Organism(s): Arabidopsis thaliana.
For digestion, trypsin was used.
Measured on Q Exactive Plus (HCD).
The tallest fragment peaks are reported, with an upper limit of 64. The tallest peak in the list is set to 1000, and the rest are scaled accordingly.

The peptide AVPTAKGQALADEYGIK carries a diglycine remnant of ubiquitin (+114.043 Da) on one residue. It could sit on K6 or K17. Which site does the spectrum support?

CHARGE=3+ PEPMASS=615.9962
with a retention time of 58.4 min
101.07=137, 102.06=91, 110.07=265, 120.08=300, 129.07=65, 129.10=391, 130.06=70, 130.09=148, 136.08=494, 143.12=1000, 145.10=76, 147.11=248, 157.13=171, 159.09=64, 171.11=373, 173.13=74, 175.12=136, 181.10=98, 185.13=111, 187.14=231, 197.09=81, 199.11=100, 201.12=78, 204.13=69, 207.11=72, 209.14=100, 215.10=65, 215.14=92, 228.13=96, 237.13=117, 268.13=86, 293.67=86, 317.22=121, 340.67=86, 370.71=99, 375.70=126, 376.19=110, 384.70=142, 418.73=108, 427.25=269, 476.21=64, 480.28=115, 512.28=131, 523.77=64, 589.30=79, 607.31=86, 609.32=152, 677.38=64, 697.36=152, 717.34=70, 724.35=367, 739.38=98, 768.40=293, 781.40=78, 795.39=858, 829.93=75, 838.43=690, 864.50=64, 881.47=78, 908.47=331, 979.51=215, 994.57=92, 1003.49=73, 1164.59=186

Site = K6; peptide = AVPTAK(+114.04)GQALADEYGIK. y_6 at 724.35, y_7 at 795.39 and y_8 at 908.47 can be explained by K6 but not by K17.

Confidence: 0.99
Annotation: 101.07: Q immonium; 102.06: E immonium; 129.10: y_1-H2O; 130.09: y_1-NH3; 136.08: Y immonium; 143.12: a_2; 147.11: y_1; 157.13: AL-CO internal; 171.11: b_2; 181.10: PT-H2O internal; 185.13: AL internal; 199.11: PT internal; 317.22: y_3; 480.28: y_4; 512.28: PTAK(+114.04) internal; 609.32: y_5; 697.36: PTAK(+114.04)GQ internal; 724.35: y_6; 739.38: y_13^2; 795.39: y_7; 838.43: y_15^2; 908.47: y_8; 979.51: y_9; 1164.59: y_11